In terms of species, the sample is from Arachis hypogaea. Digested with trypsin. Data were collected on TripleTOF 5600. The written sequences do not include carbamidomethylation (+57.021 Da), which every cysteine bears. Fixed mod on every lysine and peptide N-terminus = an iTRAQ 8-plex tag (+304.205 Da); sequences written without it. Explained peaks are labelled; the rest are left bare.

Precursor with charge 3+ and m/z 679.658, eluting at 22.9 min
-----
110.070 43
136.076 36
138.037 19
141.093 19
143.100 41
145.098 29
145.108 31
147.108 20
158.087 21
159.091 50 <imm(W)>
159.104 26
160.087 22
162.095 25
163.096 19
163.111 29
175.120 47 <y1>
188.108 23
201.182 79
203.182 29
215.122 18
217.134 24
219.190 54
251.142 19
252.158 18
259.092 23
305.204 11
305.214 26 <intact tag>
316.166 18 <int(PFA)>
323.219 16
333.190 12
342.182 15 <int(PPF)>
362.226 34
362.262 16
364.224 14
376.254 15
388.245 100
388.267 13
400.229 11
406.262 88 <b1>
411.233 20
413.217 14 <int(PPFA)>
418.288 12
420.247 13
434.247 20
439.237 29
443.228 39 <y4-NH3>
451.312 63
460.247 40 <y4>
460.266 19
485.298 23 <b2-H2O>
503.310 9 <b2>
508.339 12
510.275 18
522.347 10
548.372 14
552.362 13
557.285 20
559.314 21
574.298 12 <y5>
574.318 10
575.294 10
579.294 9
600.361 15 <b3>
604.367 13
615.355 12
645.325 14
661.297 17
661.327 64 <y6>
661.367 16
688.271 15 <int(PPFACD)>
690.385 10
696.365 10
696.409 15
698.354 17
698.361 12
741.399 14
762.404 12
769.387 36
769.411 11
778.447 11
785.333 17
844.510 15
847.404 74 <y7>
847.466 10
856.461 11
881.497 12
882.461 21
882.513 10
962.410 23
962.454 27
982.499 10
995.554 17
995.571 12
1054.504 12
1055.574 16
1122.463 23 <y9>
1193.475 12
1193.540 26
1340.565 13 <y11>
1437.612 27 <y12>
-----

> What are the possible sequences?
TPPPFACDWSNPSTR - 0.99

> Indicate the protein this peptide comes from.
Fibronectin type III-like domain-containing protein (Ahy_A07g033557, A0A445C9U1), residues 29 to 43.

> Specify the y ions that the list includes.
y1, y4, y5, y6, y7, y9, y11 and y12.